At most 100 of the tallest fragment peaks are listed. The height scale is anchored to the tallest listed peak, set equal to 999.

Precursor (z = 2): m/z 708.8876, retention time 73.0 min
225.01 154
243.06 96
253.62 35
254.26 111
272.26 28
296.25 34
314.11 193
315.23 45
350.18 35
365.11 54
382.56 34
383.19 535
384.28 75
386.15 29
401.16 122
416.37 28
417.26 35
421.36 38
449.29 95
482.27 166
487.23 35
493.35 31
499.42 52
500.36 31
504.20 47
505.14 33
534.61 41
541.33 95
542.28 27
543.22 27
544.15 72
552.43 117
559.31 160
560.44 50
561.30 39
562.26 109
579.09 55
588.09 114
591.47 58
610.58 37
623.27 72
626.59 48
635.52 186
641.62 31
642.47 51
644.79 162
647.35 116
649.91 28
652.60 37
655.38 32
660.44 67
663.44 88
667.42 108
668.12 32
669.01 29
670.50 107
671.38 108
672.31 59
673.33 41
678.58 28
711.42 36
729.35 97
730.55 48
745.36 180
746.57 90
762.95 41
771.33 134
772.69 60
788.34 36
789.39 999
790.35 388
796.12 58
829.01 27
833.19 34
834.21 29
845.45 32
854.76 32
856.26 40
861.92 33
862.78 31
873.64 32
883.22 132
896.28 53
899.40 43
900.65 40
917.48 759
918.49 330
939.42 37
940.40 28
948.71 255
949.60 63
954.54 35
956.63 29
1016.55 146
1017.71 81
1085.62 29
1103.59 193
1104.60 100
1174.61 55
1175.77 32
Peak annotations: 789.39 is y7, 917.48 is y8, 383.19 is b4-H2O, 790.35 is y7 13C, 918.49 is y8 13C, 314.11 is b3, 1103.59 is y10, 635.52 is b12^2 or y12-H2O^2, 482.27 is b5-H2O, 225.01 is b2-H2O, 1016.55 is y9, 771.33 is y7-H2O, 401.16 is b4, 552.43 is y10^2, 588.09 is y11^2, 671.38 is y6-NH3, 1104.60 is y10 13C, 729.35 is b7, 243.06 is b2, 1017.71 is y9 13C, 384.28 is b4-H2O 13C, 672.31 is y6-NH3 13C, 1174.61 is y11, 730.55 is b7 13C, 504.20 is y4, 899.40 is y8-H2O, 711.42 is b7-H2O, 487.23 is y4-NH3, 417.26 is y3, 1175.77 is y11 13C
ID: [+42.0106]-SIASVKTPSSLRE
Conf.: high
Alternatives: none found
Molecular formula: C60H105N17O22; Calculated mass: 1415.7620 Da; Precursor mass error: -1.0 ppm; Bonds covered: 8 of 12; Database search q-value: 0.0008; Neutral mass: 1415.761 Da; Residues whose order the peaks leave open: S1-I2, P8-S9, L11-E13

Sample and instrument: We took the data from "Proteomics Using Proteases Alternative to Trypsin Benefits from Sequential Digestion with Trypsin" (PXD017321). The sample is from Schizosaccharomyces pombe OY26. Mass spectrometer: LTQ Orbitrap Elite. Fragmentation method: CID. Fragments were measured at unit resolution, so match them within 0.5 m/z.